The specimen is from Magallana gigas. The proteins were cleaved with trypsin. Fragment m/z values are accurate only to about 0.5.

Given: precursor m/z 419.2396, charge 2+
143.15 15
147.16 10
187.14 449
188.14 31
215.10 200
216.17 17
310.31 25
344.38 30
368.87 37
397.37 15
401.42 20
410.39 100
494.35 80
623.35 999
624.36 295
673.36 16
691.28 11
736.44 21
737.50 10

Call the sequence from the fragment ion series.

The neutral mass of the precursor (m/z 419.2396, 2+) is 836.465 Da.

With water plus a proton (19.018) as the starting point, the y ladder from the C-terminus reads:
y1 147.16: +128.14 = K/Q
y2 310.31: +163.15 = Y
y4 494.35: +184.04 = tentatively A + L/I, or P + S, order unknown
y5 623.35: +129.00 = E
y6 736.44: +113.09 = L/I
MH+ exceeds the last y ion by 101.03, corresponding to T

b ions read from the N-terminal end; the starting point is a proton (1.007):
b2 215.10: +214.09 = tentatively D + V, or L/I + T, order unknown
b3 344.38: +129.28 = E

Sequence with mass gaps: TLE{184.04}Y(K/Q). Any L could be I.

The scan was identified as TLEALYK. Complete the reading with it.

AL accounts for the 184.04 gap (calc. 184.121).
Whole peptide: calculated 836.464 Da, measured 836.465.

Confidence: 99%
Matched peaks:
147.16  y_1
310.31  y_2
494.35  y_4
623.35  y_5
736.44  y_6
368.87  y_6^2+
215.10  b_2
344.38  b_3
673.36  b_6-H2O
187.14  a_2
410.39  precursor-H2O^2+
624.36  y_5 13C
737.50  y_6 13C